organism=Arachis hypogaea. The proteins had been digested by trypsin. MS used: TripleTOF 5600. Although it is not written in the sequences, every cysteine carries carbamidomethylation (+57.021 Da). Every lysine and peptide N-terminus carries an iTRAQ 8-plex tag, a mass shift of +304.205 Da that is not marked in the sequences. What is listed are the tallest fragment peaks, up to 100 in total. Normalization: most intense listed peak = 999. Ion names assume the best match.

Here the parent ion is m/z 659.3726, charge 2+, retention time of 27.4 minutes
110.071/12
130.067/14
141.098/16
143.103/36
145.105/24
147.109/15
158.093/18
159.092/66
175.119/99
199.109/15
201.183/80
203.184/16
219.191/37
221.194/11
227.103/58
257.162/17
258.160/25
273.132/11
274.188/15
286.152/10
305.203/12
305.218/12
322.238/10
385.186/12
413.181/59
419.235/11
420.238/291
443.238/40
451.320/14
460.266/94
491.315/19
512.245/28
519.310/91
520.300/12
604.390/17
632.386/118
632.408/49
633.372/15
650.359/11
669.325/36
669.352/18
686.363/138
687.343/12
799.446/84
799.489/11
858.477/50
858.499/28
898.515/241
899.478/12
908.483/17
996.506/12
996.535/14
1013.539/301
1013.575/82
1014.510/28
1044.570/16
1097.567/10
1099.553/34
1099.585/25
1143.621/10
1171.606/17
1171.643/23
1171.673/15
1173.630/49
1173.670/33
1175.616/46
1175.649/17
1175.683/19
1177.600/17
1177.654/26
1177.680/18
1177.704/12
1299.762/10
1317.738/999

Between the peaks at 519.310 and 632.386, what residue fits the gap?
The peaks are 113.076 apart, matching leucine or isoleucine (L/I) with residue mass 113.084.

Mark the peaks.
ion	m/z
y1	175.119
y2	274.188
y3	460.266
y5	686.363
y6	799.446
y7	898.515
b1	420.238
b2	519.310
b3	632.386
b5	858.477
b6	1044.570
b7	1143.621
y1-NH3	158.093
y2-NH3	257.162
y3-NH3	443.238
y4-H2O++	286.152
y5-NH3	669.325
a2	491.315
a3	604.390
precursor-H2O++	650.359
PEW internal	413.181
immonium W	159.092

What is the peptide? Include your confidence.
DVLPEWVR [secure, 99%]

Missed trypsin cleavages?
It has none.